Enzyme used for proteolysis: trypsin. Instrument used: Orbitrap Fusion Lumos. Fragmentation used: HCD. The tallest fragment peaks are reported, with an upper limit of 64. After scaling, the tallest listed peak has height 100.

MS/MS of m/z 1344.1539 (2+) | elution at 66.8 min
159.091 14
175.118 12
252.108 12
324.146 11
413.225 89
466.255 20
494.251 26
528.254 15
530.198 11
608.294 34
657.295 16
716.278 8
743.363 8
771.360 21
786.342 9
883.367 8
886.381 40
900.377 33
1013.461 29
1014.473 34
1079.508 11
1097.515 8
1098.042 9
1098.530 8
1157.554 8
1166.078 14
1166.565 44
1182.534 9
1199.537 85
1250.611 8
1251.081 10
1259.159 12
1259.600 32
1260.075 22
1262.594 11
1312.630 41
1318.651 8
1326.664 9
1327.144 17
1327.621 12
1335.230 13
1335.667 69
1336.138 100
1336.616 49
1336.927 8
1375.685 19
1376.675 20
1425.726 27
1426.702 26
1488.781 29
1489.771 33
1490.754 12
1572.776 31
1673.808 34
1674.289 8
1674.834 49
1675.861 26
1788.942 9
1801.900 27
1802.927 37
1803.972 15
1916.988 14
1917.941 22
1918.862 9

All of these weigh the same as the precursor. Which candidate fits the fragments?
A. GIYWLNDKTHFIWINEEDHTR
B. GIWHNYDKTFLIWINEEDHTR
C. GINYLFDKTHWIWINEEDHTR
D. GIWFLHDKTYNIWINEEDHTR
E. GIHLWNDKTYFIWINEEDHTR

Which one? B, GIWHNYDKTFLIWINEEDHTR.

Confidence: 99%
What each peak is:
| m/z | ion |
|---|---|
| 159.091 | imm(W) |
| 175.118 | y1 |
| 252.108 | HN internal |
| 324.146 | WH internal |
| 413.225 | y3 |
| 466.255 | a4 |
| 494.251 | b4 |
| 528.254 | y4 |
| 530.198 | HNYD internal |
| 608.294 | b5 |
| 657.295 | y5 |
| 743.363 | a6 |
| 771.360 | b6 |
| 786.342 | y6 |
| 883.367 | y7-17 |
| 886.381 | b7 |
| 900.377 | y7 |
| 1013.461 | y8 |
| 1014.473 | b8 |
| 1097.515 | y17(2+) |
| 1157.554 | y18-17(2+) |
| 1166.078 | y18(2+) |
| 1182.534 | y9-17 |
| 1199.537 | y9 |
| 1250.611 | y19-17(2+) |
| 1262.594 | b10 |
| 1312.630 | y10 |
| 1335.667 | precursor-17(2+) |
| 1375.685 | b11 |
| 1425.726 | y11 |
| 1488.781 | b12 |
| 1572.776 | y12 |
| 1673.808 | y13 |
| 1674.834 | b13 |
| 1801.900 | y14 |
| 1916.988 | y15 |